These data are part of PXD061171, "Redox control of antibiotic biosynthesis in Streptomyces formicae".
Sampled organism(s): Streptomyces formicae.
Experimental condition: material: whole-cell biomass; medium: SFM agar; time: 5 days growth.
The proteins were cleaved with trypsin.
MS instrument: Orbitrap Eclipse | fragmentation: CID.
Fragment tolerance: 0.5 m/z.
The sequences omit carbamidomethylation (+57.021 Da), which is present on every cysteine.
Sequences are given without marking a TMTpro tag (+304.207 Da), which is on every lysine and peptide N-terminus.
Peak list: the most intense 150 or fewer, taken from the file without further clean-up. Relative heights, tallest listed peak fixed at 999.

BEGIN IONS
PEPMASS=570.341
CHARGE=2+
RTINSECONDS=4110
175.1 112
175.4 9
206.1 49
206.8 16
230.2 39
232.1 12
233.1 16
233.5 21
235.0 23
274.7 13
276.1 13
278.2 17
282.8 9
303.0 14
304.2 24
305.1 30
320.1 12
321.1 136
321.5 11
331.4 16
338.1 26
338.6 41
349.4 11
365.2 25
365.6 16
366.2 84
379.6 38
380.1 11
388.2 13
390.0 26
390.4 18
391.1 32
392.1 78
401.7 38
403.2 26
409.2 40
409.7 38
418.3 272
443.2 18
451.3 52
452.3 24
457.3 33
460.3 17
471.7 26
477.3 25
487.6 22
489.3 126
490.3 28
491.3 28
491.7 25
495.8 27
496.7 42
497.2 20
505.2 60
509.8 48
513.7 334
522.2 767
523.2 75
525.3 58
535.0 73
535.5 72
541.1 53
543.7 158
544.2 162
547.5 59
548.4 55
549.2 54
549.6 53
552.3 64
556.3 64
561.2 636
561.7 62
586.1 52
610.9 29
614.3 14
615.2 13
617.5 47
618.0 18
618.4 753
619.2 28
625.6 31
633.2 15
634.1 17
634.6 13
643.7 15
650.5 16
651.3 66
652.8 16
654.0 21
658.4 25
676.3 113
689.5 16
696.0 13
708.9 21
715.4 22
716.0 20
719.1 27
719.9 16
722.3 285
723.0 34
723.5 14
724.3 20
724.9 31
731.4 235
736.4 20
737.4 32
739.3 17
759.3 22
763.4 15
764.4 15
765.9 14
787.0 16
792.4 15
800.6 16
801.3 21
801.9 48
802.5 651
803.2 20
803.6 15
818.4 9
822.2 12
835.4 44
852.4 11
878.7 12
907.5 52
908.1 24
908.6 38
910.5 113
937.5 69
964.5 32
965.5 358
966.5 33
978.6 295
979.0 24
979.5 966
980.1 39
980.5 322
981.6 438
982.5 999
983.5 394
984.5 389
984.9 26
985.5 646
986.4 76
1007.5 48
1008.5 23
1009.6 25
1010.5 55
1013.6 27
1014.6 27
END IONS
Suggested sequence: LAELAYR, high
Modified residues: only the fixed ones; Formula: C46[13C]7H87N11[15N]2O14; Share of listed intensity explained: 35%; Bond coverage: 6 of 6; Neutral mass: 1138.667 Da; Order taken from the database: none
Ions assigned:
- y1, 175.1
- y2-NH3, 321.1
- y2, 338.1
- y3-NH3, 392.1
- y3, 409.2
- b1, 418.3
- b2, 489.3
- b2+i, 490.3
- y4, 522.2
- y4+i, 523.2
- prec-H2O²⁺, 561.2
- b3, 618.4
- b3+i, 619.2
- y5, 651.3
- y6, 722.3
- b4, 731.4
- b5, 802.5
- b6, 965.5
- b6+i, 966.5